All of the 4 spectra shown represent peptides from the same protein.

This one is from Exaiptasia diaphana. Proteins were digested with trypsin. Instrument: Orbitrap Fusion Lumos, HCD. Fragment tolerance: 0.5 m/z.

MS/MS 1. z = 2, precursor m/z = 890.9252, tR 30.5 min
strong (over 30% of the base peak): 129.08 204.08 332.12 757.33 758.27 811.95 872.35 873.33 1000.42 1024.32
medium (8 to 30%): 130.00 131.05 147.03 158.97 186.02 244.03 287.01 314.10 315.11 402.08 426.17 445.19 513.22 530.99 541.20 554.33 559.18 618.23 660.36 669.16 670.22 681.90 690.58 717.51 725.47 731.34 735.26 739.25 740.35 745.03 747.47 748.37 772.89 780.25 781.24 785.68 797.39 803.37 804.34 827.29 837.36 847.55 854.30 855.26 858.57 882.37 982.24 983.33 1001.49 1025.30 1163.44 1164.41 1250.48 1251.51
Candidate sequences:
- SAQDESYKDPTNLQGK, confident
Annotation: y(1)-H2O 129.08; a(2) 131.05; y(1) 147.03; b(2) 158.97; y(2)-H2O 186.02; y(2) 204.08; b(3) 287.01; y(3)-H2O 314.10; y(3)-NH3 315.11; y(3) 332.12; b(4) 402.08; y(4) 445.19; b(5) 530.99; y(5)-H2O 541.20; y(5) 559.18; b(6) 618.23; y(6) 660.36; y(7) 757.33; y(7) isotope 758.27; b(7) 781.24; y(14)^2 811.95; y(15)^2 847.55; y(8)-H2O 854.30; y(8) 872.35; y(8) isotope 873.33; y(9) 1000.42; y(9) isotope 1001.49; b(9) 1024.32; b(9) isotope 1025.30; y(10) 1163.44; y(10) isotope 1164.41; y(11) 1250.48; y(11) isotope 1251.51

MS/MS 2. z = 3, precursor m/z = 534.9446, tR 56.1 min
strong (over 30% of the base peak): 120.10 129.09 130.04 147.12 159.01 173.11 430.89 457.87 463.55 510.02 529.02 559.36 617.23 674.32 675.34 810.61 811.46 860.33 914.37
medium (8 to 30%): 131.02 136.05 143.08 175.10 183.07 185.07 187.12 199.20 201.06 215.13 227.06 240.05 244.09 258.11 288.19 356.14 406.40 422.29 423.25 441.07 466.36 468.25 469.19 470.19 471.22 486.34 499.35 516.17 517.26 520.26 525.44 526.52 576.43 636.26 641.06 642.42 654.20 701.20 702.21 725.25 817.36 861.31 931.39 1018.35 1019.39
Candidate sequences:
- QDEIVSAWGNLKDK, confident
Annotation: y(1)-H2O 129.09; y(1) 147.12; immonium W 159.01; y(7)^2 430.89; y(8)^2 466.36; y(9)^2 510.02; precursor-H2O^3 529.02; y(10)^2 559.36; y(5) 617.23; b(6)-H2O 654.20; y(6) 674.32; y(6) isotope 675.34; b(7)-H2O 725.25; y(7) 860.33; y(7) isotope 861.31; y(8) 931.39; y(9) 1018.35; y(9) isotope 1019.39

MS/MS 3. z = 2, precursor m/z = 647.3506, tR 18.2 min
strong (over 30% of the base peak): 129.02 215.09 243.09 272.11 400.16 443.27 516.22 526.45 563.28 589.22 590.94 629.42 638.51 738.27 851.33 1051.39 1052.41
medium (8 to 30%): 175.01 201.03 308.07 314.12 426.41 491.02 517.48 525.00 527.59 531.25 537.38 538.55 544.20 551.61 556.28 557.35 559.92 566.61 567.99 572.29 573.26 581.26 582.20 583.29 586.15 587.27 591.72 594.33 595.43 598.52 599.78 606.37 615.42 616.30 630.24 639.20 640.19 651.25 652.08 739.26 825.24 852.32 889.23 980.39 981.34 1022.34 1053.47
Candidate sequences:
- LEAEISNHKPR, confident
Annotation: y(1) 175.01; a(2) 215.09; b(2) 243.09; y(2) 272.11; b(3) 314.12; y(3) 400.16; y(7)^2 426.41; b(4) 443.27; y(9)^2 526.45; y(4) 537.38; b(5) 556.28; y(10)^2 590.94; precursor-H2O^2 638.51; y(5) 651.25; y(6) 738.27; y(7) 851.33; y(7) isotope 852.32; y(8) 980.39; y(8) isotope 981.34; b(9) 1022.34; y(9) 1051.39; y(9) isotope 1052.41

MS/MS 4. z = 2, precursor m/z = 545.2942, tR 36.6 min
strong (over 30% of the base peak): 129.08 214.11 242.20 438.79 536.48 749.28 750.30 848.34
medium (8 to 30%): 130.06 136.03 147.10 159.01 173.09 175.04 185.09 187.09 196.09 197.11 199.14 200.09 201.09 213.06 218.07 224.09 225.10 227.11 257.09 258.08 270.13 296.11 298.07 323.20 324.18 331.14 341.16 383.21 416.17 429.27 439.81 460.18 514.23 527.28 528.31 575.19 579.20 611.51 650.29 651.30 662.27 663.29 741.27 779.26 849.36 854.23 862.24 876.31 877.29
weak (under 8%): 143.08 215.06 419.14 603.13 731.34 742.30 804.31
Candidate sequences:
- QLVSSDELAK, confident
Annotation: y(1)-H2O 129.08; y(1) 147.10; y(2)-NH3 201.09; a(2) 214.11; y(2) 218.07; b(2)-H2O 224.09; b(2) 242.20; b(3)-H2O 323.20; y(3) 331.14; b(3) 341.16; y(4) 460.18; precursor-H2O^2 536.48; y(5) 575.19; y(6) 662.27; b(7)-H2O 741.27; y(7) 749.28; y(7) isotope 750.30; y(8) 848.34; y(8) isotope 849.36

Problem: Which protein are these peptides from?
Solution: Spectrin alpha chain (A0A913XIN2).